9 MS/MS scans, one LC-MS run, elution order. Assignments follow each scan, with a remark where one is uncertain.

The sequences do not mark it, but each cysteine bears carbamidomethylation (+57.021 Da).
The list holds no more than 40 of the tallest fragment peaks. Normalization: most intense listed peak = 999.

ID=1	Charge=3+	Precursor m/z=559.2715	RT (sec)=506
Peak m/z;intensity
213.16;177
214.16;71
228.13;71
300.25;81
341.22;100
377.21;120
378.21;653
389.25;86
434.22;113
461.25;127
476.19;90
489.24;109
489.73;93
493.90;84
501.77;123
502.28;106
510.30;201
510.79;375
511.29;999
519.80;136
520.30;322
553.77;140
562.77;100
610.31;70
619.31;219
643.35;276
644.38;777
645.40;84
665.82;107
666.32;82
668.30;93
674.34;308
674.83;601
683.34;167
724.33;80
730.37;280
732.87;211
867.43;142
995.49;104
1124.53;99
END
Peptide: IVQIEQHSGAS[+79.9663]QHR[+6.0201]
Confidence: 90%
Alternatives: IVQIEQHS[+79.9663]GASQHR[+6.0201], 5%
Mods: phosphorylation on S11 and a heavy SILAC label on R14
Chemical formula: C60[13C]6H109N24O25P
Monoisotopic mass: 1674.7935 Da
Cleavages seen: 2 of 13
Protein: Intermembrane lipid transfer protein VPS13B (VPS13B, Q7Z7G8)
Residues: 1805-1818
Assigned peaks (best match):
730.37 y7-H3PO4
643.35 y6-H3PO4
619.31 y11-H3PO4++
732.87 y13-H3PO4++
213.16 b2
683.34 y12-H3PO4++
867.43 y8-H3PO4
434.22 y8-H3PO4++
995.49 y9-H3PO4
341.22 b3
562.77 y10-H3PO4++
1124.53 y10-H3PO4
668.30 y11++

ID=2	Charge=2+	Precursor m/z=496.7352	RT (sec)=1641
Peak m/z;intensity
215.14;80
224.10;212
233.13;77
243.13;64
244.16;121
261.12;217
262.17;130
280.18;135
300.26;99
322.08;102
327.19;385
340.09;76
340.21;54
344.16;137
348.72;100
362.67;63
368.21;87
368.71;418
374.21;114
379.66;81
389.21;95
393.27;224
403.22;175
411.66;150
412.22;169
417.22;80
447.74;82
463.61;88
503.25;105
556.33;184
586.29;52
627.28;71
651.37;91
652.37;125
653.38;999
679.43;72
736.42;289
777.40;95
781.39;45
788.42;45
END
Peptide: AST[+79.9663]PYIEK[+4.0251]
Confidence: 85%
Alternatives: AS[+79.9663]TPYIEK[+4.0251], 10%
Mods: phosphorylation on T3 and a SILAC label on K8
Chemical formula: C41H62[2H]4N9O17P
Monoisotopic mass: 991.4565 Da
Cleavages seen: 4 of 7
Protein: FAST kinase domain-containing protein 4 (TBRG4, Q969Z0)
Residues: 63-70
Assigned peaks (best match):
653.38 y5
368.71 y6-H3PO4++
327.19 y5++
736.42 y6-H3PO4
393.27 y3
261.12 PY internal
556.33 y4
280.18 y2
262.17 y2-H2O
374.21 PYI internal
503.25 PYIE internal
322.08 b3-H2O
215.14 IE-CO internal
233.13 PY-CO internal
340.09 b3
243.13 IE internal

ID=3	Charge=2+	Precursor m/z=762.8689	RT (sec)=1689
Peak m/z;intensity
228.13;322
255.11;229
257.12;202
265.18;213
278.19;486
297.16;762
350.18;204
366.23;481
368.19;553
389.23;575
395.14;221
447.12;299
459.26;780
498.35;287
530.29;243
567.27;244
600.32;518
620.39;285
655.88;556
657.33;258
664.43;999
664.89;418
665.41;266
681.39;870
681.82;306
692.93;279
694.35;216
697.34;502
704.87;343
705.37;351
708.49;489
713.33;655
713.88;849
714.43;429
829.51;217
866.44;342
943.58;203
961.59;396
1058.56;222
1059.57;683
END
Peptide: INS[+79.9663]APSS[+79.9663]PIK[+4.0251]TNK[+4.0251]
Confidence: 90%
Alternatives: INS[+79.9663]APS[+79.9663]SPIK[+4.0251]TNK[+4.0251], 5%
Mods: phosphorylation on S3, phosphorylation on S7, a SILAC label on K10 and a SILAC label on K13
Chemical formula: C58H95[2H]8N17O26P2
Monoisotopic mass: 1523.7238 Da
Cleavages seen: 7 of 12
Protein: Transcription factor E2F8 (E2F8, A0AVK6)
Residues: 411-423
Assigned peaks (best match):
713.88 prec-H3PO4++
297.16 b3-H3PO4
1059.57 y9
368.19 b4-H3PO4
600.32 y11-H3PO4++
708.49 y6
366.23 y3
961.59 y9-H3PO4
228.13 b2
498.35 y4
657.33 y12-H3PO4++
530.29 y9++
395.14 b3
694.35 PSS[+79.9663]PIK[+4.0251] internal
265.18 y2

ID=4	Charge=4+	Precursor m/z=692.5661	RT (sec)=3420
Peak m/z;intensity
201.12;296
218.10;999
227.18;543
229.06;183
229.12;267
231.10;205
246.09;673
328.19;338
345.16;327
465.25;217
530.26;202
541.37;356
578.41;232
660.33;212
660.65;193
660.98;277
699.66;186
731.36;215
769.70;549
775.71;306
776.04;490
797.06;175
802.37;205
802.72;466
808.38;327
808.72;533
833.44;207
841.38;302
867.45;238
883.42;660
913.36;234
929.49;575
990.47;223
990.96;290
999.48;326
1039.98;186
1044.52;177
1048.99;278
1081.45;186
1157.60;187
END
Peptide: NMVDLVNTHHLHS[+79.9663]SSDDEDDR[+6.0201]LK[+4.0251]
Confidence: 20%
Alternatives: NMVDLVNTHHLHSS[+79.9663]SDDEDDR[+6.0201]LK[+4.0251], 15%; NMVDLVNTHHLHSSS[+79.9663]DDEDDR[+6.0201]LK[+4.0251], 15%; NMVDLVNT[+79.9663]HHLHSSSDDEDDR[+6.0201]LK[+4.0251], 5%
Assigned peaks (best match):
218.10 a2
246.09 b2
541.37 y4
328.19 VDL internal
345.16 b3
808.38 y20+++
999.48 y17-H3PO4++
841.38 y21+++
1048.99 y18-H3PO4++
229.06 b2-NH3

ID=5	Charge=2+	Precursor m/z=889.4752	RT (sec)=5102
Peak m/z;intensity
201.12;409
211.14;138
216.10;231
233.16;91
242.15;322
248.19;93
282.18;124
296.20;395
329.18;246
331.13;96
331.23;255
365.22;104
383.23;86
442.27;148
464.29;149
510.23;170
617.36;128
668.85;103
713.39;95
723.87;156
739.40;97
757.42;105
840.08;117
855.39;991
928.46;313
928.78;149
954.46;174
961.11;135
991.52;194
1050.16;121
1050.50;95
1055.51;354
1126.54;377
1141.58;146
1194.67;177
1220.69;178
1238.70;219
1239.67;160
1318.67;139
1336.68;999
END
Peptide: ISLQPIATVPNGGTT[+79.9663]PK[+4.0251]
Confidence: 90%
Alternatives: ISLQPIATVPNGGT[+79.9663]TPK[+4.0251], 10%
Mods: phosphorylation on T15 and a SILAC label on K17
Chemical formula: C75H125[2H]4N20O27P
Monoisotopic mass: 1776.9325 Da
Cleavages seen: 7 of 16
Protein: E3 ubiquitin-protein ligase MSL2 (MSL2, Q9HCI7)
Residues: 380-396
Assigned peaks (best match):
1336.68 y13
855.39 y8
201.12 b2
296.20 b3-H2O
1126.54 y11
1055.51 y10
242.15 LQ internal
329.18 SLQ internal
216.10 GGT internal
1238.70 y13-H3PO4
954.46 y9
723.87 y14-H2O++
442.27 b4
1318.67 y13-H2O
211.14 PI internal
282.18 PIA internal
668.85 y13++
248.19 y2
383.23 PIAT internal

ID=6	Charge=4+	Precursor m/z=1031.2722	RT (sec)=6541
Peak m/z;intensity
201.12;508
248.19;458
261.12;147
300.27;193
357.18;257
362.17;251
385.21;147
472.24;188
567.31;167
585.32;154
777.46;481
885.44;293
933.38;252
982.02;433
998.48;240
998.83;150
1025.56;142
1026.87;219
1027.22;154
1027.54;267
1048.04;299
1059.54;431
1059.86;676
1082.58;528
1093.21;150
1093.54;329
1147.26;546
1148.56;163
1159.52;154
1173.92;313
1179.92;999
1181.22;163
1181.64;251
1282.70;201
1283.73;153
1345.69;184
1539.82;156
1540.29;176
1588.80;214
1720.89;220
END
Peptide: TVSSPIPYTPS[+79.9663]PSSSR[+6.0201]PISPGLSYASHTVGFTPPTSLTR[+6.0201]
Confidence: 30%
Alternatives: TVSSPIPYTPSPSSSR[+6.0201]PIS[+79.9663]PGLSYASHTVGFTPPTSLTR[+6.0201], 25%; TVSSPIPYTPSPS[+79.9663]SSR[+6.0201]PISPGLSYASHTVGFTPPTSLTR[+6.0201], 5%; TVSSPIPYTPSPSS[+79.9663]SR[+6.0201]PISPGLSYASHTVGFTPPTSLTR[+6.0201], 5%
Assigned peaks (best match):
1179.92 y33+++
1082.58 y10
201.12 b2
777.46 y7
1059.54 y30+++
1093.54 y31+++ M+1
1048.04 y20++
357.18 b4-H2O
362.17 PYT internal
1181.64 y11
1588.80 y30++
1282.70 y12
472.24 b5
1540.29 y29++
567.31 b6-H2O
1539.82 y30-H3PO4++
585.32 b6
1093.21 y31+++
385.21 SSPI internal
261.12 PY internal
1025.56 y9

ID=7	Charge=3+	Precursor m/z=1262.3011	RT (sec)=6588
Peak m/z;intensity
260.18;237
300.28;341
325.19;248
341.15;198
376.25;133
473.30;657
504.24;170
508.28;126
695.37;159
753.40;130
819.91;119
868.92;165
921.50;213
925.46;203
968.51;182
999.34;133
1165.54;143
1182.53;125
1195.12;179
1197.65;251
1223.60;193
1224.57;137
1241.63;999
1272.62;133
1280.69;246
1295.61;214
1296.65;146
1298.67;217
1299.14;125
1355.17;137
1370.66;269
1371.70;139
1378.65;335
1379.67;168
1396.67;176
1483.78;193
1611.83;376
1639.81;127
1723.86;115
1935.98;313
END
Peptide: R[+6.0201]PDQIHS[+79.9663]VYITPGADLPVQGALEPLEEDGQPPGAK[+4.0251]
Confidence: 90%
Alternatives: none
Mods: a heavy SILAC label on R1, phosphorylation on S7 and a SILAC label on K35
Chemical formula: C157[13C]6H253[2H]4N44O57P
Monoisotopic mass: 3783.8754 Da
Cleavages seen: 13 of 34
Protein: Unconventional myosin-IXb (MYO9B, Q13459)
Residues: 2103-2137
Assigned peaks:
1241.63 y12
473.30 y5
1611.83 y16
1378.65 b11-H2O
1935.98 y19
1370.66 y13
1197.65 b10-H3PO4
325.19 PVQ internal
260.18 b2
1298.67 b11-H3PO4
1295.61 b10
921.50 b8-H3PO4
925.46 b16++
341.15 PDQ internal
1223.60 y12-H2O
1483.78 y14
968.51 y19++
1195.12 y24++
1396.67 b11
1379.67 b11-NH3
868.92 b15++
1272.62 b23++
376.25 y4
753.40 b6
1182.53 b9
819.91 b15-H3PO4++

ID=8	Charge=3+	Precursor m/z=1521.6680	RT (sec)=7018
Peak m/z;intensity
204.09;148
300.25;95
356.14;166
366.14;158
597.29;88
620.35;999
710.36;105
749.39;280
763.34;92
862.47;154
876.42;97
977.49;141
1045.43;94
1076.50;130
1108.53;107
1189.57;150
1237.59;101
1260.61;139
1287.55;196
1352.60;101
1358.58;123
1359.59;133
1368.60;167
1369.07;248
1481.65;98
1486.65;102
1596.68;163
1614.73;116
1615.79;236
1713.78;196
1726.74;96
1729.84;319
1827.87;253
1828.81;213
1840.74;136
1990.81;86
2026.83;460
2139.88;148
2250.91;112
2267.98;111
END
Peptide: SDAS[+79.9663]R[+6.0201]EELAELAQQVNPEEIQLGEDEDEDEMDLEPNEVR[+6.0201]
Confidence: 75%
Alternatives: S[+79.9663]DASR[+6.0201]EELAELAQQVNPEEIQLGEDEDEDEMDLEPNEVR[+6.0201], 25%
Protein: Pre-mRNA-splicing factor SYF1 (XAB2, Q9HCS7)
Residues: 800-838
Assigned peaks (best match):
620.35 y5
2026.83 y17
1729.84 b16-H3PO4
749.39 y6
1615.79 b15-H3PO4
1287.55 b11
1713.78 b15
1368.60 y23++
356.14 PEE internal
1596.68 y13
862.47 y7
1189.57 b11-H3PO4
2139.88 y18
977.49 y8
1260.61 b12-H3PO4
1840.74 y15
1359.59 y23-H2O++
1076.50 b10-H3PO4
1358.58 b12
1614.73 b14
2250.91 y19-NH3
2267.98 y19
1108.53 y9
1486.65 b13
1352.60 y11
1237.59 y10
1481.65 y12
876.42 b8-H3PO4
1045.43 b9
763.34 b7-H3PO4
597.29 PEEIQ internal

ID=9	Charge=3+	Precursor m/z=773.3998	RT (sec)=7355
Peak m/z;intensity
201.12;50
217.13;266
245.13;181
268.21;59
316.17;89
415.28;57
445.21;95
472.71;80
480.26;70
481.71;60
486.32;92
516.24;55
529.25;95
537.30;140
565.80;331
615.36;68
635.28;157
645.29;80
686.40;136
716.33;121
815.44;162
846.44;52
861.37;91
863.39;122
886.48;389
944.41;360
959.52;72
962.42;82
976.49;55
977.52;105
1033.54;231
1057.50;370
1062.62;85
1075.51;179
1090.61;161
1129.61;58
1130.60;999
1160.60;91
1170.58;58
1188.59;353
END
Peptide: unassigned

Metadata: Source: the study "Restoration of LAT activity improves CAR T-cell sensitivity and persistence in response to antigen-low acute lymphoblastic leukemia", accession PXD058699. Source organism: Homo sapiens. Sample details: strain: Jurkat (CD22BBz CAR clone) co-incubated with NALM6; material: cells; time: 15 min co-incubation; extract: phosphopeptides (TiO2 and Fe-NTA enrichment); fraction: high pH fraction 5. The protease here was trypsin. Fragmentation by HCD; spectra measured on Q Exactive HF-X.